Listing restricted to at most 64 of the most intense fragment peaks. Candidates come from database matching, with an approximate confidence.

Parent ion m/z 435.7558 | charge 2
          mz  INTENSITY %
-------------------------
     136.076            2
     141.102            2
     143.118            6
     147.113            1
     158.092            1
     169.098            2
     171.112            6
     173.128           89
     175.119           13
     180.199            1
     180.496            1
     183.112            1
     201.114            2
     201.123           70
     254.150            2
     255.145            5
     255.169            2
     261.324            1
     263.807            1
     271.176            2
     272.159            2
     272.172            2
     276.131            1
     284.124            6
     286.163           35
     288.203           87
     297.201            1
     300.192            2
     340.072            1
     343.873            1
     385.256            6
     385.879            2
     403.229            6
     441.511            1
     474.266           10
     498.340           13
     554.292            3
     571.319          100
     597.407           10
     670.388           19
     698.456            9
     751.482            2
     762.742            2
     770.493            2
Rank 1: SLVPADLR
Certainty: very high
Modified residues: none
Chemical formula: C38H67N11O12
Theoretical neutral mass: 869.4971 Da
Mass error: -0.0 ppm
Explained intensity: 84%
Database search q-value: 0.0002
Protein match: Glycine cleavage system H protein (gcvH, A0A2K8UCP0)
Protein's organism: Candidatus Thiodictyon
Neutral mass: 869.497 Da
Order not shown by the fragments: S1-L2
Matched peaks:
  141.102 int PA-CO
  158.092 y(1)-NH3+
  169.098 int PA
  173.128 a(2)+
  175.119 y(1)+
  183.112 b(2)-H2O+
  201.123 b(2)+
  271.176 y(2)-NH3+
  284.124 int PAD
  286.163 y(5)++
  288.203 y(2)+
  300.192 b(3)+
  403.229 y(3)+
  474.266 y(4)+
  554.292 y(5)-NH3+
  571.319 y(5)+
  670.388 y(6)+

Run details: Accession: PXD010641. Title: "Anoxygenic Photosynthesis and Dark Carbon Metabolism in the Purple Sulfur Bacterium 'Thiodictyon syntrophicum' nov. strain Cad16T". Sampled organism(s): Candidatus Thiodictyon syntrophicum str. Cad16. The sample: strain: Cad16T; genome: GCA_002813775.1; material: cells from in situ dialysis bag culture; medium: autotrophic Pfennig's medium II; setting: Lake Cadagno chemocline, in situ. The peptides result from digestion with trypsin. Note that the data were acquired on Q Exactive with HCD fragmentation.